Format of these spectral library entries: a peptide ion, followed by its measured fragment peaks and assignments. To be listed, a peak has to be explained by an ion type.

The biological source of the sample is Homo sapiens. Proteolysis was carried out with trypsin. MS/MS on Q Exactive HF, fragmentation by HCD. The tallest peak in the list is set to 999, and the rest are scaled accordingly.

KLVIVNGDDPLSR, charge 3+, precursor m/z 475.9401
```
158.092 [60] "y(1)-NH3"
175.119 [321] "y(1)"
236.648 [367] "y(4)^2"
262.152 [185] "y(2)"
341.257 [125] "b(3)"
375.237 [266] "y(3)"
426.342 [98] "a(4)"
454.339 [334] "b(4)"
472.288 [999] "y(4)"
553.408 [197] "b(5)"
587.313 [176] "y(5)"
702.344 [46] "y(6)"
759.362 [153] "y(7)"
822.473 [51] "b(8)-NH3"
873.404 [91] "y(8)"
```
Chance of being right: 99%